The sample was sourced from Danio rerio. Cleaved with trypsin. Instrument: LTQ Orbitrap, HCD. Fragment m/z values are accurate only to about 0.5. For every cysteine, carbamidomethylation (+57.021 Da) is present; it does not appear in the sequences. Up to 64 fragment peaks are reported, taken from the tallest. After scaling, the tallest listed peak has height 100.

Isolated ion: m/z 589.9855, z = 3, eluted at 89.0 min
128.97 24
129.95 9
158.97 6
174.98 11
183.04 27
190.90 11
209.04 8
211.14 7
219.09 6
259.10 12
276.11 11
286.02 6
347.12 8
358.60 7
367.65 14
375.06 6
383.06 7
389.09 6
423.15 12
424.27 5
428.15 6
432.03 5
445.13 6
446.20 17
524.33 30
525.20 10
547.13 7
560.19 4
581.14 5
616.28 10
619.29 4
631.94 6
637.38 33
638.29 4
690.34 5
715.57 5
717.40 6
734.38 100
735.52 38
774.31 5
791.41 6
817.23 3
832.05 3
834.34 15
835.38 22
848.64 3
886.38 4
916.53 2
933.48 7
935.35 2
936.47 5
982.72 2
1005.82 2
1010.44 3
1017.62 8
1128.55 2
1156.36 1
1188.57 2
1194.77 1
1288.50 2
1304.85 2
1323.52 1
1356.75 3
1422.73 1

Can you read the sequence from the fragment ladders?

A neutral mass of 1766.935 Da follows from the precursor at m/z 589.9855 with charge 3+.

y ladder, read from the C-terminal end, beginning with water plus a proton (19.018):
y1 174.98: +155.96 = R
y2 276.11: +101.13 = T
y3 423.15: +147.04 = F
y4 524.33: +101.18 = T
y5 637.38: +113.05 = L/I
y6 734.38: +97.00 = P
y7 835.38: +101.00 = T
From the final y ion to the full peptide (MH+): 932.56 = an unresolved gap

The b series goes from the N-terminus, and its starting value is a proton (1.007):
b2 219.09: +218.08 = possibly A + F, or A + M(+15.99), or M + S (order not shown)
b3 347.12: +128.03 = K/Q
b4 446.20: +99.08 = V
b? 834.34: +388.14 = an unresolved gap
b? 933.48: +99.14 = V

These singly charged ions give only part of the sequence: <gap 218.08>(K/Q)V<gap 388.14>VTPLTFTR. Mass does not tell L from I, so L stands for either.

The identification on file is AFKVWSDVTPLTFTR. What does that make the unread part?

- AF: calculated 218.106, observed 218.08
- WSD: calculated 388.138, observed 388.14
Peptide mass: 1766.936 Da (calculated).

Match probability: 0.99
Labelled peaks: 174.98 -> y1, 276.11 -> y2, 423.15 -> y3, 524.33 -> y4, 637.38 -> y5, 734.38 -> y6, 367.65 -> y6 2+, 835.38 -> y7, 219.09 -> b2, 347.12 -> b3, 446.20 -> b4, 834.34 -> b7, 933.48 -> b8, 259.10 -> y2-NH3, 619.29 -> y5-H2O, 717.40 -> y6-NH3, 428.15 -> b4-H2O, 158.97 -> immonium W, 638.29 -> y5 M+1, 735.52 -> y6 M+1